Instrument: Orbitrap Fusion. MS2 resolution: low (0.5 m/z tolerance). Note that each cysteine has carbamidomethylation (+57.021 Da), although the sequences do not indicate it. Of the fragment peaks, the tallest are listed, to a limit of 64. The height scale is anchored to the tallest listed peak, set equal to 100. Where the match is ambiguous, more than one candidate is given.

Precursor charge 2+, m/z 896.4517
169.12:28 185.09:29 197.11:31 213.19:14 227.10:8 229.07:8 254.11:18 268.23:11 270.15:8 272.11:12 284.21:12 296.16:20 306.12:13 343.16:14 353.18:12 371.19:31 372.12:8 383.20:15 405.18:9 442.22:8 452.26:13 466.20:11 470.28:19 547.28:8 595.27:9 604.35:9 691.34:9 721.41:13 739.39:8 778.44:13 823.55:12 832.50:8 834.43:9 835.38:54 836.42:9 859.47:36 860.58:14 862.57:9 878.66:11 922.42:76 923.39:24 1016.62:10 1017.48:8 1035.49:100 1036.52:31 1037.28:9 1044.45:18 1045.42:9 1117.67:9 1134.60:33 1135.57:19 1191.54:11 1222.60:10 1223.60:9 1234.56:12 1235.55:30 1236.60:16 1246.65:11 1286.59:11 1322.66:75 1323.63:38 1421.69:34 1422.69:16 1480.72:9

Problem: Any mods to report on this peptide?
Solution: Yes: a heavy SILAC label on R19.

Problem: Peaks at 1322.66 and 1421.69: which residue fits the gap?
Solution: The step is 99.03; valine (V) has residue mass 99.07 and matches it.

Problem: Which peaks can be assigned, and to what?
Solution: y1 at 185.09; b3-18 at 254.11; y2-18 at 268.23; b3 at 272.11; a4 at 343.16; b4-18 at 353.18; b4 at 371.19; b4 M+1 at 372.12; a5 or y4-18 at 442.22; b5-18 at 452.26; b5 at 470.28; y5 at 547.28; y6 at 604.35; y7 at 691.34; b8-18 at 739.39; y8 at 778.44; y9 at 835.38; y9 M+1 at 836.42; y10 at 922.42; y10 M+1 at 923.39; y11 at 1035.49; y11 M+1 at 1036.52; y12 at 1134.60; y12 M+1 at 1135.57; y13 at 1235.55; y13 M+1 at 1236.60; y14 at 1322.66; y14 M+1 at 1323.63; y15 at 1421.69; y15 M+1 at 1422.69

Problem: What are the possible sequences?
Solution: SSPVVSTVLSGSSGSSSTR[Label:13C(6)15N(4)]
Assignment confidence: 0.99

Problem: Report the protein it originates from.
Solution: Protein transport protein Sec24B (SEC24B, O95487), residues 310 to 328.

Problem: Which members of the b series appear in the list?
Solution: b3, b4 and b5.

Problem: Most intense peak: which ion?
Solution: m/z 1035.49: y11, the last 11 residues (LSGSSGSSSTR), charge 1+.

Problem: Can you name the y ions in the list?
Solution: y1, y5, y6, y7, y8, y9, y10, y11, y12, y13, y14 and y15.